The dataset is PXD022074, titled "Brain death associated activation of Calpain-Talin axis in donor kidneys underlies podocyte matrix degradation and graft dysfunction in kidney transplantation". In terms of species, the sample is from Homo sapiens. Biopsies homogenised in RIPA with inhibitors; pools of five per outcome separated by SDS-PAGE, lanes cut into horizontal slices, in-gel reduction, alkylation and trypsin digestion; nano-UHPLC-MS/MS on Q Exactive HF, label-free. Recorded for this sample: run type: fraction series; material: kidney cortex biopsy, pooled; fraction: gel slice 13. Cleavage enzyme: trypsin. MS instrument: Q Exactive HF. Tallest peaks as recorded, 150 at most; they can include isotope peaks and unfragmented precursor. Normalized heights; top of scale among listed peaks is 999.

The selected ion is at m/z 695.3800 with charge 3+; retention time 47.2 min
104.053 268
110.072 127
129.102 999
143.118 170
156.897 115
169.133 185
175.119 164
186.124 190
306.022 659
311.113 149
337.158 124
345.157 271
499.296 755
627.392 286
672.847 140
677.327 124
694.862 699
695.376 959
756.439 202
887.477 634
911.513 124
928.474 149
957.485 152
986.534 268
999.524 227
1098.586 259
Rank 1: KLQEQLMGAVVMEKPNIR [90%]
Calculated mass: 2083.1282 Da; Precursor mass error: -4.8 ppm; Intensity explained: 51%; Cleavages seen: 9 of 17; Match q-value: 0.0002; Source protein: Vacuolar protein sorting-associated protein 4A (VPS4A, Q9UN37); Measured neutral mass: 2083.118 Da; Order not shown by the fragments: K1-E4, Q5-L6, M7-G8, K14-I17
Fragment matches: 104.053 -> imm M | 175.119 -> y1 | 499.296 -> b4 | 627.392 -> y5 | 672.847 -> y12^2 | 695.376 -> p^3 | 756.439 -> y6 | 887.477 -> y7 | 928.474 -> b8 | 986.534 -> y8 | 999.524 -> b9 | 1098.586 -> b10